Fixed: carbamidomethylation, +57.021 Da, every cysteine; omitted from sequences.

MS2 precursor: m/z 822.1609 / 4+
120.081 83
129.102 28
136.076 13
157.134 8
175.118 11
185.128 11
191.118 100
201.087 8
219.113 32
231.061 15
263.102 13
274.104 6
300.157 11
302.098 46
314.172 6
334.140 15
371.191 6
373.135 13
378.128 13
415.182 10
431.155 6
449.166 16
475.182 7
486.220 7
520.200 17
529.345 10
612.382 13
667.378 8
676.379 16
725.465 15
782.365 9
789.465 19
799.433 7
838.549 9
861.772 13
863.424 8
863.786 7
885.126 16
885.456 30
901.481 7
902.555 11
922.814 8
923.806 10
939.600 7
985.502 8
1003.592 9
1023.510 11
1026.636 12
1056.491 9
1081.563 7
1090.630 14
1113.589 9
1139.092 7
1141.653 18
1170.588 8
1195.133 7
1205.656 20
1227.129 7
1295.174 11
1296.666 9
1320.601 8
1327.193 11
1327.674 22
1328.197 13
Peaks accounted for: 175.12 -> y1; 529.35 -> y4; 676.38 -> y5; 789.47 -> y6; 902.56 -> y7; 1003.59 -> y8; 1090.63 -> y9; 1205.66 -> y10; 667.38 -> y11^2; 799.43 -> y13^2; 1170.59 -> y19^2; 1227.13 -> y20^2; 885.13 -> y22^3; 922.81 -> y23^3; 219.11 -> b2; 334.14 -> b3; 449.17 -> b4; 520.20 -> b5; 612.38 -> y5-64; 725.47 -> y6-64; 838.55 -> y7-64; 939.60 -> y8-64; 1026.64 -> y9-64; 1141.65 -> y10-64; 1195.13 -> y20-64^2; 431.16 -> b4-18; 191.12 -> a2; 157.13 -> int AI-28; 185.13 -> int AI; 201.09 -> int AE; 231.06 -> int DD; 263.10 -> int FD; 300.16 -> int DAI; 302.10 -> int DDA; 314.17 -> int IAE; 371.19 -> int DAIA; 378.13 -> int FDD; 415.18 -> int DDAI; 120.08 -> imm F; 136.08 -> imm Y; 885.46 -> y22^3 M+1
Candidate peptides:
1) AFDDAIAELDNLREDTYKDSTLIM(ox)QLLR | high
Monoisotopic mass: 3284.6235 Da | Backbone bonds with an ion: 17 of 27 | Protein match: 14-3-3 domain-containing protein (DPMN_086258, A0A9D3YH81) | Residues: 199-226

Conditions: The material is from Dreissena rostriformis bugensis. Conditions of this sample: material: digestive gland. Proteolysis: trypsin. Instrument: Q Exactive HF-X.